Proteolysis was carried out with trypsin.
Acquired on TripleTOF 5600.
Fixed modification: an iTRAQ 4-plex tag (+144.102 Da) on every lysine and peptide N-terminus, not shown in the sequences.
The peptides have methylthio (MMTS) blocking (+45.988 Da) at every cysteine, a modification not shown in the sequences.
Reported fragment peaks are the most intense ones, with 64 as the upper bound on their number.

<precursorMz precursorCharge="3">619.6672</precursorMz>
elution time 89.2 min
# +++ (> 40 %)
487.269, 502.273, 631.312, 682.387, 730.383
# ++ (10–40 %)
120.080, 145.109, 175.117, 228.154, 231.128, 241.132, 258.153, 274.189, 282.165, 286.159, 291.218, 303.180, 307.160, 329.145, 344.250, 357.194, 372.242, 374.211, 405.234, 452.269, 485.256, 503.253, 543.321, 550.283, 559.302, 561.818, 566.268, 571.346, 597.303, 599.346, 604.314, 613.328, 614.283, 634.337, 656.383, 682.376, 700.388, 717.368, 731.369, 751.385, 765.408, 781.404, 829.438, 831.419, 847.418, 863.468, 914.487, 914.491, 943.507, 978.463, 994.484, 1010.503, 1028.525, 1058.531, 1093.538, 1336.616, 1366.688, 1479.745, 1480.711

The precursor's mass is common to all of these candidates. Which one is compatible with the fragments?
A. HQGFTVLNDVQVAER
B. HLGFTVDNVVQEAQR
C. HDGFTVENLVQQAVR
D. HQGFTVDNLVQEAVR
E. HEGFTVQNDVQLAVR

Selected: B, HLGFTVDNVVQEAQR. b and y ions that find a matching peak: 2 for A, 15 for B, 3 for C, 3 for D and 4 for E.

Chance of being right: 0.99
Identified fragments: imm F 120.080; tag ion 145.109; y1 175.117; b1 282.165; y2 303.180; y5-H2O^2 307.160; internal VDN 329.145; y3-NH3 357.194; y3 374.211; b3 452.269; y4-H2O 485.256; y4 503.253; a4 571.346; b4 599.346; y5-NH3 614.283; y5 631.312; b5-H2O 682.376; b5 700.388; y6 730.383; y7 829.438; b7 914.487; y8 943.507; b8-H2O 1010.503; b8 1028.525; y9 1058.531